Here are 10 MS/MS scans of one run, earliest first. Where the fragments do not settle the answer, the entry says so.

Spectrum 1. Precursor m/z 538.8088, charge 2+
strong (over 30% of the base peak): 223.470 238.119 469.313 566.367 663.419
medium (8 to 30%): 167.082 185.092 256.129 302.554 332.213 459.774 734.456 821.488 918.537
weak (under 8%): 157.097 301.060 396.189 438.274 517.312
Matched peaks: 663.419 y5+, 332.213 y5++, 734.456 y6+, 918.537 y8+, 459.774 y8++, 396.189 b5-H2O+, 238.119 internal ASP-H2O, 256.129 internal ASP
What it could be:
1. SASPALVLYR: weak, 45%
2. SAPSALVLYR: weak, 40%
The order of two neighbouring residues is in doubt.

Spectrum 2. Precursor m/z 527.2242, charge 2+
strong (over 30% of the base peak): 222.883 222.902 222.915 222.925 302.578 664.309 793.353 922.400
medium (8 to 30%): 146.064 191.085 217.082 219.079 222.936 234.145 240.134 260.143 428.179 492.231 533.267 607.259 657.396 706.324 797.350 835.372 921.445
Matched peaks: 234.145 y2+, 492.231 y4+, 607.259 y5+, 706.324 y6+, 835.372 y7+, 922.400 y8+, 219.079 b2+, 191.085 a2+
What it could be:
1. MSEVDEESK: very strong, 99%
Error: +0.6 ppm | Bond coverage: 6 of 8 | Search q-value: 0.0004 | Protein: Stromal 70 kDa heat shock-related protein, chloroplastic (KK1_017786, A0A151T835) | Residues: 126-134 | Residues whose order the peaks leave open: S8-K9

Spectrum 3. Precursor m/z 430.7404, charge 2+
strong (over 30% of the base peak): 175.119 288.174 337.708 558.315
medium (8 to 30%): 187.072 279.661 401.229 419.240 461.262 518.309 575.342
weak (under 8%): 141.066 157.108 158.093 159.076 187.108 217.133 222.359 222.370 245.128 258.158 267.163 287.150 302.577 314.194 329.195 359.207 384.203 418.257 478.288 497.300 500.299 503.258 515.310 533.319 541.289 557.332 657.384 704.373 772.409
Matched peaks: 175.119 y1+, 478.288 y3+, 575.342 y4+, 288.174 y4++, 337.708 y5++, 187.072 b2+, 157.108 y1-H2O+, 158.093 y1-NH3+, 314.194 y2-NH3+, 461.262 y3-NH3+, 557.332 y4-H2O+, 558.315 y4-NH3+, 279.661 y4-NH3++, 657.384 y5-NH3+, 329.195 y5-NH3++, 772.409 y6-NH3+, 159.076 a2+, 217.133 internal PF-CO, 245.128 internal PF, 401.229 internal PFR, 500.299 internal VPFR
What it could be:
1. ADVPFRR: strong, 90%
Error: -0.2 ppm | Bond coverage: 4 of 6 | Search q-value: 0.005 | Protein: Photosystem II CP47 reaction center protein (psbB, A0A1D8DAV3) | Residues: 384-390 | Residues whose order the peaks leave open: A1-D2, F5-R6

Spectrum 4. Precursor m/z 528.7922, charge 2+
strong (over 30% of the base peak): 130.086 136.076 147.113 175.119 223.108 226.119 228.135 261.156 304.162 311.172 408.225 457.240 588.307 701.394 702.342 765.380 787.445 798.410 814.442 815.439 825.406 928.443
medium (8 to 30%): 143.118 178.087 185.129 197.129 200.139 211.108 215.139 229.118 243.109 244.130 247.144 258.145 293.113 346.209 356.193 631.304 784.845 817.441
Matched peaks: 147.113 y1+, 346.209 y3+, 588.307 y5+, 701.394 y6+, 815.439 y7+, 408.225 y7++, 356.193 b4+, 130.086 y1-NH3+, 258.145 y2-NH3+, 457.240 y4-NH3+, 798.410 y7-NH3+, 200.139 internal LN-CO, 228.135 internal LN, 243.109 internal NQ
What it could be:
1. AGLNLNQAQK: very strong, 99%
Error: -2.4 ppm | Bond coverage: 5 of 9 | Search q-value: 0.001 | Protein: Uncharacterized protein At5g03900 family (KK1_040879, A0A151R5Z6) | Residues: 100-109 | Residues whose order the peaks leave open: A1-L3, N6-Q7, A8-Q9

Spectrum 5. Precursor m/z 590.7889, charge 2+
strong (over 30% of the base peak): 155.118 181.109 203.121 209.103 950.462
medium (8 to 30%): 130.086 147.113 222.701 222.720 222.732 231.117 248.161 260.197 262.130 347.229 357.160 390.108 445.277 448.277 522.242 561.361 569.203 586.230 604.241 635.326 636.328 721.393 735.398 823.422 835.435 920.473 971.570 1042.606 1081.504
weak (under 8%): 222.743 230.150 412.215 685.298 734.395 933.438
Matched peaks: 147.113 y1+, 248.161 y2+, 347.229 y3+, 448.277 y4+, 561.361 y5+, 721.393 y6+, 835.435 y7+, 950.462 y8+, 1081.504 y9+, 231.117 b2+, 130.086 y1-NH3+, 230.150 y2-H2O+, 933.438 y8-NH3+, 203.121 a2+, 390.108 internal DNC(cam)
What it could be:
1. VMDNC(cam)LTVTK: very strong, 99%
Error: +0.4 ppm | Bond coverage: 9 of 9 | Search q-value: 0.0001 | Protein: GDP-mannose 3,5-epimerase 2 (KK1_011074, A0A151TXQ6) | Residues: 81-90 | Residues whose order the peaks leave open: none
Apparently also in the isolation window: HAANAGLVNALK, charge 2, m/z 589.84; its peaks: 209.103 b2+, 260.197 y2+, 445.277 y4+, 522.242 b6+, 635.326 b7+, 734.395 b8+

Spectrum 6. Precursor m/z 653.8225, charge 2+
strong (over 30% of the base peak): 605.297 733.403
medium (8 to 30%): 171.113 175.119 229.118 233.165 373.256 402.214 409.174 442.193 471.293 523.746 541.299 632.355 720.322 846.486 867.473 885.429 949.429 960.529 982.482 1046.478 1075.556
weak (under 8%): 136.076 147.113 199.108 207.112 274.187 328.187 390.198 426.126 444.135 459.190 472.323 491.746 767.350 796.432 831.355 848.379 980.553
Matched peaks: 175.119 y1+, 274.187 y2+, 373.256 y3+, 472.323 y4+, 632.355 y5+, 733.403 y6+, 846.486 y7+, 960.529 y8+, 1075.556 y9+, 444.135 b5-NH3+
What it could be:
1. GSSDNITC(cam)VVVR: very strong, 99%
Error: -3.3 ppm | Bond coverage: 9 of 11 | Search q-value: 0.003 | Residues whose order the peaks leave open: G1-S3
Apparently also in the isolation window: LDVLATSHPNLK, charge 2, m/z 654.37; its peaks: 147.113 y1+, 229.118 b2+, 328.187 b3+, 471.293 y4+, 796.432 y7+, 867.473 y8+, 980.553 y9+

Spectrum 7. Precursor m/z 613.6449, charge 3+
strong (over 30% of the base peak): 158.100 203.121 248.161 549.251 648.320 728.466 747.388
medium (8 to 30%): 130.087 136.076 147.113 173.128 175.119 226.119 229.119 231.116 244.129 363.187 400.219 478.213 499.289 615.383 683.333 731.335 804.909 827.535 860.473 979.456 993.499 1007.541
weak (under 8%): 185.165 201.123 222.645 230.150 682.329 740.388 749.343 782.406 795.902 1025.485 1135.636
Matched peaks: 147.113 y1+, 248.161 y2+, 363.187 y3+, 478.213 y4+, 549.251 y5+, 648.320 y6+, 747.388 y7+, 860.473 y8+, 1007.541 y9+, 1135.636 y10+, 740.388 y14++, 804.909 y15++, 231.116 b2+, 979.456 b9+, 130.087 y1-NH3+, 230.150 y2-H2O+, 795.902 y15-H2O++, 203.121 a2+, 201.123 internal VE-CO, 229.119 internal VE, 244.129 internal DK
What it could be:
1. MVEAASDKFIVVADDTK: very strong, 99%
Error: -0.2 ppm | Bond coverage: 12 of 16 | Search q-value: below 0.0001 | Protein: ribose-5-phosphate isomerase (KK1_011088, A0A151TXP4) | Residues: 153-169 | Residues whose order the peaks leave open: M1-V2, A4-D7

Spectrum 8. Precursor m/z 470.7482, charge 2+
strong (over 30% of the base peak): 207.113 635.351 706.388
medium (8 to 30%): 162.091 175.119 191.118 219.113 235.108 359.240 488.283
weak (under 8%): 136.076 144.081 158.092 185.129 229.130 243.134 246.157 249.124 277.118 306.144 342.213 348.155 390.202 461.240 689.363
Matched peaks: 175.119 y1+, 246.157 y2+, 359.240 y3+, 488.283 y4+, 635.351 y5+, 706.388 y6+, 235.108 b2+, 306.144 b3+, 158.092 y1-NH3+, 229.130 y2-NH3+, 342.213 y3-NH3+, 689.363 y6-NH3+, 207.113 a2+, 185.129 internal LA, 191.118 internal FA-CO, 219.113 internal FA, 243.134 internal EL, 249.124 internal FE-CO, 277.118 internal FE, 348.155 internal AFE, 390.202 internal FEL, 461.240 internal AFEL
What it could be:
1. SFAFELAR: very strong, 99%
Error: +0.5 ppm | Bond coverage: 6 of 7 | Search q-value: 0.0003 | Protein: Estradiol 17-beta-dehydrogenase 12 (KK1_019929, A0A151U8X8) | Residues: 68-75 | Residues whose order the peaks leave open: S1-F2

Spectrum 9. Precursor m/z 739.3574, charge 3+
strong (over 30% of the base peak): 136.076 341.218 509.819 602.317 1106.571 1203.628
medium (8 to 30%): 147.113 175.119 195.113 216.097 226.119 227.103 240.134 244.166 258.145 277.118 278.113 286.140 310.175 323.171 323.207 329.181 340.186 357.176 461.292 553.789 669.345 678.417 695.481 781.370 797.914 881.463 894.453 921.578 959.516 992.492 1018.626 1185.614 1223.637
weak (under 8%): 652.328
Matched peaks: 147.113 y1+, 310.175 y2+, 881.463 y7+, 1106.571 y9+, 553.789 y9++, 1203.628 y10+, 602.317 y10++, 278.113 b3+, 992.492 y8-NH3+, 1185.614 y10-H2O+, 195.113 internal PP, 216.097 internal TN, 226.119 internal PQ, 277.118 internal FE, 323.171 internal PPQ, 329.181 internal TNI, 652.328 internal PPQTVE, 136.076 immonium Y
What it could be:
1. GGYFEMTNIPPQTVEEIYK: strong, 90%
Error: -0.2 ppm | Bond coverage: 6 of 18 | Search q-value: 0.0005 | Protein: Alanine aminotransferase 2 (KK1_012566, A0A151TGW4) | Residues: 301-319 | Residues whose order the peaks leave open: G1-Y3, F4-I9, P11-Q12, T13-I17

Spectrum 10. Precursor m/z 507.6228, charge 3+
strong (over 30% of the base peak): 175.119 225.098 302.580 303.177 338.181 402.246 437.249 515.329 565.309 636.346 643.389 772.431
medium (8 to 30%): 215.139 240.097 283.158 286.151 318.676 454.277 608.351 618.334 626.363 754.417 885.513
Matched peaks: 175.119 y1+, 303.177 y2+, 402.246 y3+, 515.329 y4+, 643.389 y5+, 772.431 y6+, 885.513 y7+, 225.098 b2+, 338.181 b3+, 437.249 b4+, 565.309 b5+, 283.158 b5++, 636.346 b6+, 318.676 b6++, 286.151 y2-NH3+, 626.363 y5-NH3+, 754.417 y6-H2O+, 618.334 b6-H2O+, 608.351 a6+
What it could be:
1. HSLVQALEQLVQR: very strong, 99%
Error: -0.3 ppm | Bond coverage: 11 of 12 | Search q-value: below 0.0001 | Protein: COBW domain-containing protein 1 (KK1_044088, A0A151QX61) | Residues: 101-113 | Residues whose order the peaks leave open: H1-S2

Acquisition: The sample is from Cajanus cajan. Leaf proteomes of pod borer susceptible Cajanus cajan and resistant wild relative Cajanus platycarpus are compared after Helicoverpa armigera herbivory. The design likely includes control and herbivore-fed leaves at time points such as 96 h. The sample: material: leaf. Protease used: trypsin. These spectra were measured on Q Exactive HF.